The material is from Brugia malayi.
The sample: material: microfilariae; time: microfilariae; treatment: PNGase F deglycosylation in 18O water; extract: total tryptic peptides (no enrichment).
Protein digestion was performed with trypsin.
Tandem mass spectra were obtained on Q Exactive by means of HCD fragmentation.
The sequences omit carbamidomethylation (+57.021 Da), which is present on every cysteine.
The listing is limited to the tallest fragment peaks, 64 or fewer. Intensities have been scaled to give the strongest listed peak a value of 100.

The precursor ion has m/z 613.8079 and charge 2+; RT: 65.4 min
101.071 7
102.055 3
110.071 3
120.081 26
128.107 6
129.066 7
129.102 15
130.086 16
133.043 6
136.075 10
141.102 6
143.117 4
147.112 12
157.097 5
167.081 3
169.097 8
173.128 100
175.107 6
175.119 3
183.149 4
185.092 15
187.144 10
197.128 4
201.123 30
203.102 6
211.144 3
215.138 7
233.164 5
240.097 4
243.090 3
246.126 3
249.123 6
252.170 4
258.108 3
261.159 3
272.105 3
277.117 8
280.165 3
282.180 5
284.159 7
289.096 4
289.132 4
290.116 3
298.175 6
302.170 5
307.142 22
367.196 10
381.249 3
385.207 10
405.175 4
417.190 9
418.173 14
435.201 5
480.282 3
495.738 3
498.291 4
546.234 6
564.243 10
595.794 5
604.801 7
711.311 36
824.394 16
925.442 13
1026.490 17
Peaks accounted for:
y1	147.11
y2	307.14
y3	435.20
y4	564.24
y5	711.31
y6	824.39
y7	925.44
y8	1026.49
b2	201.12
b3	302.17
y1-H2O	129.10
y1-NH3	130.09
y2-H2O	289.13
y2-NH3	290.12
y3-H2O	417.19
y3-NH3	418.17
y4-H2O	546.23
b3-H2O	284.16
b4-H2O	385.21
b5-H2O	498.29
a2	173.13
prec-H2O++	604.80
int(TT-CO)	175.11
int(TT-H2O)	185.09
int(LT-CO)	187.14
int(LT-H2O)	197.13
int(TT)	203.10
int(LT)	215.14
int(IF-CO)	233.16
int(EQ-H2O)	240.10
int(FE-CO)	249.12
int(EQ)	258.11
int(IF)	261.16
int(FE)	277.12
int(QC)	289.10
int(FEQ)	405.18
Q immonium	101.07
E immonium	102.06
F immonium	120.08
C(cam) immonium	133.04
ID: SLTTIFEQCK (prob. 0.99)
Modifications: only the fixed ones
Elemental formula: C53H87N13O18S
Explained intensity: 81%
Bond coverage: 8 of 9
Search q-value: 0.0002